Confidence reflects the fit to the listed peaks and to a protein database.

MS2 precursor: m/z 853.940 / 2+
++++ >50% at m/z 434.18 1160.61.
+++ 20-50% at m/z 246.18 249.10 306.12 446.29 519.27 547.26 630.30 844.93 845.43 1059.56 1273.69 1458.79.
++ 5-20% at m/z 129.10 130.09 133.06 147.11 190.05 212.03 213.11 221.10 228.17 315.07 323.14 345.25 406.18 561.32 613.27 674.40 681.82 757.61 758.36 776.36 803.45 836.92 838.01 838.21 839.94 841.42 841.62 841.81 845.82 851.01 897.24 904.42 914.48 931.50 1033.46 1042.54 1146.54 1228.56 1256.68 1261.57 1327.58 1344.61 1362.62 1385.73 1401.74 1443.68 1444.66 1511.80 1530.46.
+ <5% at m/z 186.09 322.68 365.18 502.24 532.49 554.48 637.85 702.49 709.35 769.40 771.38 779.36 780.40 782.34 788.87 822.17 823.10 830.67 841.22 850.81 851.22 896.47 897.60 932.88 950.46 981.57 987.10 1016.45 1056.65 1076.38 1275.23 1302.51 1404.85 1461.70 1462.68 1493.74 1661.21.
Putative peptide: [-17.0265]-QHGQITQQELDTVVK (firm)
Modifications: cyclisation to pyroglutamate on the N-terminus
Calculated mass: 1705.8635 Da
Matched intensity: 70%
From protein: Protein ERGIC-53 (LMAN1, P49257)
Measured neutral mass: 1705.865 Da
Residues the ladder does not order: Q1-H2
Annotated peaks: 1160.61 [y10] | 434.18 [b4] | 547.26 [b5] | 249.10 [b2] | 630.30 [b6-H2O] | 1273.69 [y11] | 845.43 [prec-NH3++] | 246.18 [y2] | 519.27 [a5] | 1059.56 [y9] | 306.12 [b3] | 446.29 [y4] | 844.93 [prec-H2O++] | 406.18 [a4] | 931.50 [y8] | 147.11 [y1] | 1033.46 [b9] | 803.45 [y7] | 323.14 [internal HGQ] | 776.36 [b7] | 758.36 [b7-H2O] | 1344.61 [b12-H2O] | 129.10 [y1-H2O] | 914.48 [y8-NH3] | 674.40 [y6] | 1146.54 [b10] | 904.42 [b8] | 1261.57 [b11] | 221.10 [a2] | 345.25 [y3] | 1042.54 [y9-NH3] | 130.09 [y1-NH3] | 681.82 [b12++] | 561.32 [y5] | 1443.68 [b13-H2O] | 228.17 [y2-H2O] | 1401.74 [y12] | 1444.66 [b13-NH3] | 1256.68 [y11-NH3] | 1362.62 [b12] | 1462.68 [b13 isotope] | 1016.45 [b9-NH3] | 1461.70 [b13] | 186.09 [internal GQ]

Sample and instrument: The sample under study is from Homo sapiens. HLA ligandomics of clear cell renal cell carcinoma tumors, paired non-tumor kidney tissue and benign tissues was used to find tumor-exclusive HLA-presented peptides. These were intersected with ccRCC-enriched pathway genes from transcriptomics to propose immunotherapy targets. The sample: material: tumor tissue; clinical group: clear cell renal cell carcinoma; extract: HLA class II peptides (Tü39 and L243 immunoprecipitation). Take into account that no protease digestion was applied to these peptides. Run on LTQ Orbitrap, fragmented with HCD.